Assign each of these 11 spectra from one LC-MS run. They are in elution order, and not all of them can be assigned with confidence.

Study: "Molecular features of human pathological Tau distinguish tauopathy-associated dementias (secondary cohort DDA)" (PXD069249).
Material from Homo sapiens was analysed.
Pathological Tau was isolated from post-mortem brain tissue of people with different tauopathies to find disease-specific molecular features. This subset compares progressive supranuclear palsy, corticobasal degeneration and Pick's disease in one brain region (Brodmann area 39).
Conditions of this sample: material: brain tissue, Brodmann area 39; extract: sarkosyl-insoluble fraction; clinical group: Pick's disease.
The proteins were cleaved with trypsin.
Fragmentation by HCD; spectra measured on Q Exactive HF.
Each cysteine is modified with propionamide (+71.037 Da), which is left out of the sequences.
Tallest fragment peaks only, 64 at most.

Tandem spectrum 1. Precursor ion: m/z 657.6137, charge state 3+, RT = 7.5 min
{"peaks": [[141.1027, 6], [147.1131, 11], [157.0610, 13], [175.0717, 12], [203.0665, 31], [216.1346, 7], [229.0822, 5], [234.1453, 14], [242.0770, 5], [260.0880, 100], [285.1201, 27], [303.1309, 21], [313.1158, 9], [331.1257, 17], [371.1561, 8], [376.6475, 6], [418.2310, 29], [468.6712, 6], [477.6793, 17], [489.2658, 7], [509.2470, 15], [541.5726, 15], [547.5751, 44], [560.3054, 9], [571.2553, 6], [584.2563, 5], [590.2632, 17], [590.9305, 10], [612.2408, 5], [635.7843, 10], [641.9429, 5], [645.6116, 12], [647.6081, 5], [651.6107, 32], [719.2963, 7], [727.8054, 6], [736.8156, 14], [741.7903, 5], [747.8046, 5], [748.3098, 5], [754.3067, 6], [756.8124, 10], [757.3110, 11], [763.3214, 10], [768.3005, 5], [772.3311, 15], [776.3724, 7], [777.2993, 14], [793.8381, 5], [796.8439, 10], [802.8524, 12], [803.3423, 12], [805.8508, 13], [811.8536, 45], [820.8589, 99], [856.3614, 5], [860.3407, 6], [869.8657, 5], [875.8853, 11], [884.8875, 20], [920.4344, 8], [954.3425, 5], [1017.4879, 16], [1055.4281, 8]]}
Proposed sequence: SDGAPASDSKPGSSEAAPSSK plus a calcium ion in place of two protons (+37.947 Da), site not determined
Confidence: 0.90
Competing matches: none
Explained peaks: b3 260.0880, y17^2 820.8589, y17-18^2 811.8536, p-18^3 651.6107, b2 203.0665, y4 418.2310, a4 303.1309, y19^2 884.8875, b10^2 477.6793, y19^3 590.2632, b4 331.1257, y11 1017.4879, y11^2 509.2470, y16^2 772.3311, b17^2 777.2993, y2 234.1453, y15^2 736.8156, a2 175.0717, y19-18^2 875.8853, y1 147.1131, y16-18^2 763.3214, b4-18 313.1158, y6 560.3054, y10 920.4344, y5 489.2658, y2-18 216.1346, y8 776.3724, y18^3 571.2553, y15-18^2 727.8054, b10-18^2 468.6712, b19-18^2 860.3407, b16^2 741.7903, b17-18^2 768.3005, b10 954.3425, b3-18 242.0770

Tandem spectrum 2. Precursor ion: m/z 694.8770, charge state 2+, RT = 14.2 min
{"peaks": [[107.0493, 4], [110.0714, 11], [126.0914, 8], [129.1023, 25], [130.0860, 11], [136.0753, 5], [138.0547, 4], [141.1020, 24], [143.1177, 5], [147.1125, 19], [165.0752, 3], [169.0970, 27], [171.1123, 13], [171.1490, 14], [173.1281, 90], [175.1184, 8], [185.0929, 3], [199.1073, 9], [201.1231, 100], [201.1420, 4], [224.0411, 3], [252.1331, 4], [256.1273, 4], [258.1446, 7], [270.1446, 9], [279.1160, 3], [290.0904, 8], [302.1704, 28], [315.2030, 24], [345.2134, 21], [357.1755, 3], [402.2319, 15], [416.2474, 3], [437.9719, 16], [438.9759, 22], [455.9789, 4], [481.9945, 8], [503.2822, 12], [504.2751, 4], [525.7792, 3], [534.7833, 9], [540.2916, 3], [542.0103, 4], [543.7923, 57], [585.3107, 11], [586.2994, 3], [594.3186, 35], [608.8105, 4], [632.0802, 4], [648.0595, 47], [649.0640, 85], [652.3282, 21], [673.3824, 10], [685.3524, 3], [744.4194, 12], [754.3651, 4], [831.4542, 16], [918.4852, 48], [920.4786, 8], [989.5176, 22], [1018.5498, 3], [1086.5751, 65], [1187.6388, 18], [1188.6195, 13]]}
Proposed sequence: unassigned

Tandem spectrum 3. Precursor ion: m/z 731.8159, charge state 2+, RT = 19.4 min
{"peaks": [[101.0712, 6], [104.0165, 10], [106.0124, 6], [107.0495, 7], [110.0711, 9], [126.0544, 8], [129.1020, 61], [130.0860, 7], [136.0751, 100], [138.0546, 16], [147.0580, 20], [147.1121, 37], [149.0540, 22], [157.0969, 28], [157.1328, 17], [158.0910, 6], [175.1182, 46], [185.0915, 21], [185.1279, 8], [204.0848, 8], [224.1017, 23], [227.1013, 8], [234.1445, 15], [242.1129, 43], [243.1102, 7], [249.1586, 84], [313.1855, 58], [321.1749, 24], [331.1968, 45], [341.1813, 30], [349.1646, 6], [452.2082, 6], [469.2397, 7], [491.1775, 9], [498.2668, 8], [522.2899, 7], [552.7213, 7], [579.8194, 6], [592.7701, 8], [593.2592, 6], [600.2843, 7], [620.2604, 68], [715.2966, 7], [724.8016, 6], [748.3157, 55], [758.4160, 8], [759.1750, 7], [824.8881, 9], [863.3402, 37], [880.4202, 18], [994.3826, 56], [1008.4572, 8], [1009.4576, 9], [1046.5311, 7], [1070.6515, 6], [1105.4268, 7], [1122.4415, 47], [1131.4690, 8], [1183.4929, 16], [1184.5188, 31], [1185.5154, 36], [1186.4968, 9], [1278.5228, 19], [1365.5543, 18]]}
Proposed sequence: PSGVQMDQPCCR
Confidence: 0.99
Competing matches: none
Explained peaks: y4 620.2604, a4 313.1855, y7 994.3826, y5 748.3157, y8 1122.4415, y1 175.1182, b3 242.1129, y6 863.3402, b4 341.1813, a2 157.0969, b3-18 224.1017, b2 185.0915, y10 1278.5228, y11 1365.5543, b6 600.2843, y8-17 1105.4268, y8-18^2 552.7213, b5 469.2397, b7 715.2966, b5-17 452.2082, immonium Q 101.0712, y1-17 158.0910, y2 349.1646

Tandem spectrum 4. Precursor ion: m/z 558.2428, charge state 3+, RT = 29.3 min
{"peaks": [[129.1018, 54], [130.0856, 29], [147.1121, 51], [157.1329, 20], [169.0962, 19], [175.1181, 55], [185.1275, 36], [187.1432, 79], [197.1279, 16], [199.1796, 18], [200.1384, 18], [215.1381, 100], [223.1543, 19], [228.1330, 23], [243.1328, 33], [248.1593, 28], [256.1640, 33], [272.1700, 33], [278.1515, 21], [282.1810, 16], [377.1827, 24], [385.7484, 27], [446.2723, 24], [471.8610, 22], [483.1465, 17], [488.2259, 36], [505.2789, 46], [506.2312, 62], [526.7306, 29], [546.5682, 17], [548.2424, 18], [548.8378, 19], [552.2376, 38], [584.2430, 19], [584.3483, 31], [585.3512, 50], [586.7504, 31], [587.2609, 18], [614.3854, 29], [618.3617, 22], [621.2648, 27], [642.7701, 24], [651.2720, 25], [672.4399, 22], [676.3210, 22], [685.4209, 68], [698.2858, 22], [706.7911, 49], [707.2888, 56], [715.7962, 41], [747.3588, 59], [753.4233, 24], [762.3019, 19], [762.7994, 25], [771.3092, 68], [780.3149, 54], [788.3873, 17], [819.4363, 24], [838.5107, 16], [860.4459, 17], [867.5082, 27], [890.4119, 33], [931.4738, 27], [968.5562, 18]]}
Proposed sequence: LEEEGQSLKDEMAR + a calcium ion in place of two protons (+37.947 Da) (site open)
Confidence: 0.40
Competing matches: none
Explained peaks: a2 215.1381, y13-18^2 771.3092, y4 506.2312, y12-17^2 707.2888, y1 175.1181, y13^2 780.3149, y12-18^2 706.7911, y12^2 715.7962, p-18^3 552.2376, y4-18 488.2259, b2 243.1328, b9^2 526.7306, y5 621.2648, y11^2 651.2720, b10^2 584.2430

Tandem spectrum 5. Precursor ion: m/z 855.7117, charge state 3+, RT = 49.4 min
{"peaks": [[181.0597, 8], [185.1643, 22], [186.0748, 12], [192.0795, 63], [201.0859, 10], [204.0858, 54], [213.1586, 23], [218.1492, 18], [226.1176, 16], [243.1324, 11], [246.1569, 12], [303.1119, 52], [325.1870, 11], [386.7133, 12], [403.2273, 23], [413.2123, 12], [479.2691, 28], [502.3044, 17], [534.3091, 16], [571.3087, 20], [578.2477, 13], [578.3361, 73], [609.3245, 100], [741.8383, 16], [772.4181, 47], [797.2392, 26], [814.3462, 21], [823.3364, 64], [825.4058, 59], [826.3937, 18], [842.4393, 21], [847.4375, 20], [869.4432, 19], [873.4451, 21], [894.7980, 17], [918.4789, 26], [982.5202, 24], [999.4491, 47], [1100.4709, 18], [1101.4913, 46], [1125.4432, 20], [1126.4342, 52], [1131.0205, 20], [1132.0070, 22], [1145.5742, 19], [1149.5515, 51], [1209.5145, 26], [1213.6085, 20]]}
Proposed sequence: CQPSGHWEEPQITCTDPTTYK as its M+2 isotope
Confidence: 0.85
Competing matches: none
Explained peaks: y5 609.3245, y7 825.4058, b2 303.1119, y8 999.4491, y19^2 1131.0205, b9 1125.4432

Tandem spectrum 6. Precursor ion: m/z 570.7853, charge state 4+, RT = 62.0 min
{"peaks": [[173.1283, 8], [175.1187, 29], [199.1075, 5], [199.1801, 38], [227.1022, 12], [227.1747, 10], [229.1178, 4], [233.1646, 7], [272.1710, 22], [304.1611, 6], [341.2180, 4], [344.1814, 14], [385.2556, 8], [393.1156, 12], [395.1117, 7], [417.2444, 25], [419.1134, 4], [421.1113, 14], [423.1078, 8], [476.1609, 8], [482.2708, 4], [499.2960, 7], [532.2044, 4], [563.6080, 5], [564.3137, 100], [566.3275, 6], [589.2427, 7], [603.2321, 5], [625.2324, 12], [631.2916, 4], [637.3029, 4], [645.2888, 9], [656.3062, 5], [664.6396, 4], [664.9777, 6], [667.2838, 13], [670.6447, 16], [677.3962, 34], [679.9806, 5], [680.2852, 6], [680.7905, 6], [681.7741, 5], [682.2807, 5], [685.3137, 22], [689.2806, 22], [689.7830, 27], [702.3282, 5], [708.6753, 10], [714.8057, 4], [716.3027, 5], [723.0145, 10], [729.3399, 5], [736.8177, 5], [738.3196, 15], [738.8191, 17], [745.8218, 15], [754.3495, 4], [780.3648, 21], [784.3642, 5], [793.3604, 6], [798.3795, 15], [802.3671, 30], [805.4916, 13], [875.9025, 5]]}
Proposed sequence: IIAEGANGPTTPEADKIFLER with a calcium ion in place of two protons (+37.947 Da) (unlocalised)
Confidence: 0.40
Competing matches: none
Explained peaks: y4 564.3137, a2 199.1801, y5 677.3962, b16^2 802.3671, y1 175.1187, y3 417.2444, y19^3 685.3137, y6 805.4916, y20^3 723.0145, b2 227.1747, b16-18^2 793.3604, y2 304.1611, internal PT 199.1075

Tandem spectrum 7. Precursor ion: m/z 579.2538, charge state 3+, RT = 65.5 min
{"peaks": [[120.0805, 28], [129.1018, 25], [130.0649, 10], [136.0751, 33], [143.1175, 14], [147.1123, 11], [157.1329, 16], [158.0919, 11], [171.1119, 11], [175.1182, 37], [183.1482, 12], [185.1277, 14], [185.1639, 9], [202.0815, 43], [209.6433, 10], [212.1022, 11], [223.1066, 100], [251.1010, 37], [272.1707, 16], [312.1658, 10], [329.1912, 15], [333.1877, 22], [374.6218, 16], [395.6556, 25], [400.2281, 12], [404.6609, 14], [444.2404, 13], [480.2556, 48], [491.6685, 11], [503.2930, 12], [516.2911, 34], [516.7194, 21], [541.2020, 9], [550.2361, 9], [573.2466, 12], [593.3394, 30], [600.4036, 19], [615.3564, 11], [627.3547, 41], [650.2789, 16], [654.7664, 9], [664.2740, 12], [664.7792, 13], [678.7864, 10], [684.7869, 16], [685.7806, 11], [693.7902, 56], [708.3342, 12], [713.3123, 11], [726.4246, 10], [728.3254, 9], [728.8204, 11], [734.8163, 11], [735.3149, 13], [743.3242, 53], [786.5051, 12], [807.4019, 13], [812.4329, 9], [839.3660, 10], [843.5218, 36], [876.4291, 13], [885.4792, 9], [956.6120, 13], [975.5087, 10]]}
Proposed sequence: SYVSSGEMMVGGLAPGR with a calcium ion in place of two protons (+37.947 Da) (unlocalised)
Confidence: 0.90
Competing matches: none
Explained peaks: a2 223.1066, y14^2 693.7902, y15^2 743.3242, y7 627.3547, y1 175.1182, b2 251.1010, immonium Y 136.0751, y14-18^2 684.7869, y13^2 650.2789, y3 329.1912, y15-17^2 isotope 735.3149, y4 400.2281, p-18^3 573.2466, y1-17 158.0919, y15-17^2 734.8163, y3-17 312.1658, y8 726.4246, y16^3 550.2361

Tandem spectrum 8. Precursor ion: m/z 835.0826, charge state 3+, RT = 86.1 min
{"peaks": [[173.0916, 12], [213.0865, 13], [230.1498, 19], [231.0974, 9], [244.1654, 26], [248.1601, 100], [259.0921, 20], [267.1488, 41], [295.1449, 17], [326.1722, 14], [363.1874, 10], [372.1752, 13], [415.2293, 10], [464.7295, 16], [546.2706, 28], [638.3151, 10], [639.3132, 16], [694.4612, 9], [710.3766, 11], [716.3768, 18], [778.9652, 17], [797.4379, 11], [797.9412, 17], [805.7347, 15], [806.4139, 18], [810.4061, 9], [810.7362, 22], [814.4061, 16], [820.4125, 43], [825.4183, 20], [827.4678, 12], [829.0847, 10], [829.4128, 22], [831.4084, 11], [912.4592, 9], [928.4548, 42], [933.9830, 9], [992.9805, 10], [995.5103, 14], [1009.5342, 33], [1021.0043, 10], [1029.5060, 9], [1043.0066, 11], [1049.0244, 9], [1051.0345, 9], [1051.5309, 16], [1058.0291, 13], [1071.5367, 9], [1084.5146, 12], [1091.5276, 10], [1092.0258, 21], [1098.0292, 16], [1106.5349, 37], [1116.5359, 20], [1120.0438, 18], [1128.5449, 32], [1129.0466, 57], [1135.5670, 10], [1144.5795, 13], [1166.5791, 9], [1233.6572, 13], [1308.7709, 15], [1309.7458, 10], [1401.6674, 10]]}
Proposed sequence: no confident match

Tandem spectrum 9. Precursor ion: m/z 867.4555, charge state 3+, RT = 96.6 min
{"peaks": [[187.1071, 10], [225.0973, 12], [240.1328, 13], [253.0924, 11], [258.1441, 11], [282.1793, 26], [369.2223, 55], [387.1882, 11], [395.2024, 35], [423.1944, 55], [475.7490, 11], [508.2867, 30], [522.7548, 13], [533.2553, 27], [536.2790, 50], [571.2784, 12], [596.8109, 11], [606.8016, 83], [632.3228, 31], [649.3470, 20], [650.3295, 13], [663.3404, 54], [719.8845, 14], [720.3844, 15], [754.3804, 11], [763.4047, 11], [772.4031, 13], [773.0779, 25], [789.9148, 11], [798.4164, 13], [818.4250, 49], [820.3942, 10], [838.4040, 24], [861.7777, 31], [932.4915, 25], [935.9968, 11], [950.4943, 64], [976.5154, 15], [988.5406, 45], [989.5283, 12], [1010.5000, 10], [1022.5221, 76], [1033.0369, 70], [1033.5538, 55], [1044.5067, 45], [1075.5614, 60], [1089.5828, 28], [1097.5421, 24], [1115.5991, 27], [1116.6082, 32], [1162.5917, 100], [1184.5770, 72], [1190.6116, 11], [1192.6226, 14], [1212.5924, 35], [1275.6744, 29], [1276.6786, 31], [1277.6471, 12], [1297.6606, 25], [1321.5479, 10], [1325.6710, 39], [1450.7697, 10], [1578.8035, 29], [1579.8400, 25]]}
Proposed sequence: unidentified

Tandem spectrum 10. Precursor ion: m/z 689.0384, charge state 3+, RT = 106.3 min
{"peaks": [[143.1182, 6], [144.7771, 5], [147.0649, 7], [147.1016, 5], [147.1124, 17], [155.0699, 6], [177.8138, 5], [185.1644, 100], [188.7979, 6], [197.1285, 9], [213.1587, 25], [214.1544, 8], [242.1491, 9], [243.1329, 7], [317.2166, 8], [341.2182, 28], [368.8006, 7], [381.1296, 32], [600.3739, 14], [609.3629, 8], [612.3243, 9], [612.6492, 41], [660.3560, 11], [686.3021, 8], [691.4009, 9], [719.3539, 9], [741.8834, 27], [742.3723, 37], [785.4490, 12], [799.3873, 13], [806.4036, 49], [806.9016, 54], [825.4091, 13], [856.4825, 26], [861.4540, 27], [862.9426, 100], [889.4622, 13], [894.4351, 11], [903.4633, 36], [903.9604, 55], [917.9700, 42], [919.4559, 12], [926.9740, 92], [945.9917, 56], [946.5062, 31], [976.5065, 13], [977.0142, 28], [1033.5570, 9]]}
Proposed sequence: not identified

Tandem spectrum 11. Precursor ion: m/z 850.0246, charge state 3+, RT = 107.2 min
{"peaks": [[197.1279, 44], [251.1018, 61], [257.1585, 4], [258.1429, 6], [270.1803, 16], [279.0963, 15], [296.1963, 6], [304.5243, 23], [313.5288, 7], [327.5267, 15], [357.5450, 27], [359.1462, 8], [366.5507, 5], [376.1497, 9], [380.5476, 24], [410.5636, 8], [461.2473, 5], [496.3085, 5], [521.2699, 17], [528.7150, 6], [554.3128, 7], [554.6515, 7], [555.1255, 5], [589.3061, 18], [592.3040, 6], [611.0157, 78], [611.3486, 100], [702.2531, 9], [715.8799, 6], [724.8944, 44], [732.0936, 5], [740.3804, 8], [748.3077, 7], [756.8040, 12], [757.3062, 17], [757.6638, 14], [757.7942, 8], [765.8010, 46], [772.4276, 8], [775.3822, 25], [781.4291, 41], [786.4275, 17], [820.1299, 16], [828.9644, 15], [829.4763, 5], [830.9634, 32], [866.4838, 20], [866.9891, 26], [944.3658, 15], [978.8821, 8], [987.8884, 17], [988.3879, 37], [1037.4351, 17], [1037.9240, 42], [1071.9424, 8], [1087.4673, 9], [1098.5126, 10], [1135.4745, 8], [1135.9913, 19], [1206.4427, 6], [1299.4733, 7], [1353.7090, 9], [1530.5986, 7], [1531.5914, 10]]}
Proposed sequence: DYPVVSIEDPFDQDDWGAWQK and a calcium ion in place of two protons (+37.947 Da), position not fixed by the fragments
Confidence: 0.40
Competing matches: none
Explained peaks: a2 251.1018, y12^2 765.8010, y16^2 isotope 988.3879, y6 775.3822, y5 589.3061, y12-18^2 isotope 757.3062, y16^2 987.8884, y17^2 1037.4351, y15^2 944.3658, b2 279.0963, y12-18^2 756.8040, y12 isotope 1531.5914, b3 376.1497, y19^2 1135.4745, y16-18^2 978.8821, y12 1530.5986, y2-17 258.1429, internal PVV 296.1963, y3 461.2473, internal PVVSI 496.3085, y2-18 257.1585